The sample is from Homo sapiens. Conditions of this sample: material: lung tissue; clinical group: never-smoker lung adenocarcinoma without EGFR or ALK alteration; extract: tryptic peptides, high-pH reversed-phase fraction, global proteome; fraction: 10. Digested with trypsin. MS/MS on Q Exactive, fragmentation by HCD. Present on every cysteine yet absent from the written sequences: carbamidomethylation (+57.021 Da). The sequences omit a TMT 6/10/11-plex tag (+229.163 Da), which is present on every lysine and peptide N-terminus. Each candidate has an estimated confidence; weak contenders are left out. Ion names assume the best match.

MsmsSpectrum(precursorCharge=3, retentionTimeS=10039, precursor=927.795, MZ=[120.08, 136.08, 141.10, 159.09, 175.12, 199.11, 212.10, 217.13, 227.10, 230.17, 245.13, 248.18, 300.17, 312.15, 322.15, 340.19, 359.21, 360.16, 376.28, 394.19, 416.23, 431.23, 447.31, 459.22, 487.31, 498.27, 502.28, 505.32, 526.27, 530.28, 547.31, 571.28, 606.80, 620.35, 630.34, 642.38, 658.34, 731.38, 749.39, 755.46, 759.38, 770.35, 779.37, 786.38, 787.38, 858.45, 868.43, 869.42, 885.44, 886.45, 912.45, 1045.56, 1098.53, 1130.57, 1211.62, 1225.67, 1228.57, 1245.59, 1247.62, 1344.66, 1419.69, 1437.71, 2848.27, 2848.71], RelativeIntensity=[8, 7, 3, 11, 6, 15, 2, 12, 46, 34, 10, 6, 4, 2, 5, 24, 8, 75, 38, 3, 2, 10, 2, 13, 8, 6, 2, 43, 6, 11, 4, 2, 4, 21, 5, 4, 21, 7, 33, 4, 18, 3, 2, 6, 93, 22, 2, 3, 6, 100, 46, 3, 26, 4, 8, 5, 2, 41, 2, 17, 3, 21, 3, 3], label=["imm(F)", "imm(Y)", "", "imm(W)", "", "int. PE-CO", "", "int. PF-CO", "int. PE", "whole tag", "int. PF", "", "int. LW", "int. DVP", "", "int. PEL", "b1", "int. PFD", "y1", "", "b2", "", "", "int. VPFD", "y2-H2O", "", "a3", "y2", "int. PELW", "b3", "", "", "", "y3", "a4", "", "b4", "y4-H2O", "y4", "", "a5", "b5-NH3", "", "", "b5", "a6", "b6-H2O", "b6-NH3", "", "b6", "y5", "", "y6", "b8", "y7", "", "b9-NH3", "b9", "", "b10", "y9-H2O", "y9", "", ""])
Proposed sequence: EGNQEVPFDVPELWYEDEK
Certainty: very high
Other candidates: n/a
Bond coverage: 16 of 18
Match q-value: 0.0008
From protein: Leucine-rich PPR motif-containing protein, mitochondrial (LRPPRC, P42704)
Taxon: Homo sapiens
Neutral mass: 2780.363 Da
Order not shown by the fragments: P7-F8, P11-E12